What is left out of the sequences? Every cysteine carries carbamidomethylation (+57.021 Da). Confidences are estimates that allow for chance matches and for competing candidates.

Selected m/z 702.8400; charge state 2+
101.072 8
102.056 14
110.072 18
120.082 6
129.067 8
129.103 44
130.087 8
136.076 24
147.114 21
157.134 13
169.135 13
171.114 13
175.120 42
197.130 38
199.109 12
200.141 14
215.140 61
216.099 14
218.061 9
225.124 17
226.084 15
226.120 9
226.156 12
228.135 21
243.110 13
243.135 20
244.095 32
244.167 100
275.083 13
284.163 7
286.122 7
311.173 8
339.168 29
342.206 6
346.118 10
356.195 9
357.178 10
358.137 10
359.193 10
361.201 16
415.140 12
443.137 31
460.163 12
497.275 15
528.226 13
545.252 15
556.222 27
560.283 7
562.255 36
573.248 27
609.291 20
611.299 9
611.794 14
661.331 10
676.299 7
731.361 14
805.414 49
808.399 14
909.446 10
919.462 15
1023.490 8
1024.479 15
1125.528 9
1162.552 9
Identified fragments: y1 = 147.114, y2 = 244.167, y3 = 359.193, y5 = 609.291, y7 = 805.414, y8 = 919.462, y10 = 1162.552, b2 = 243.135, b3 = 357.178, y1-H2O = 129.103, y1-NH3 = 130.087, y2-H2O = 226.156, b2-H2O = 225.124, b3-H2O = 339.168, a1 = 102.056, a2 = 215.140, internal PVS = 284.163, internal NPV = 311.173, internal NEN = 358.137, internal PVSYD = 562.255, immonium Y = 136.076
Interpretation: ELNENPVSYDPK (99%)
Error: +6.1 ppm
Share of listed intensity explained: 45%
Cleavages seen: 8 of 11
Source protein: Large ribosomal subunit protein mL46 (CAALFM_C500820WA, Q59X93)
Protein's organism: Candida albicans
Precursor neutral mass: 1403.665 Da
Further peaks fit a co-eluting peptide: ALPTNTFTGQEAR, 2+, precursor 703.36. Ions: y1 = 175.120, b5 = 497.275, y5 = 560.283, y6 = 661.331, y7 = 808.399, y8 = 909.446, y9 = 1023.490

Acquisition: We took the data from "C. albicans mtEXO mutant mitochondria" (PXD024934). Sample from Candida albicans. Recorded for this sample: material: isolated mitochondria; extract: FASP trypsin digest. Proteolysis: trypsin. MS2 spectra: HCD, acquired on LTQ Orbitrap Elite.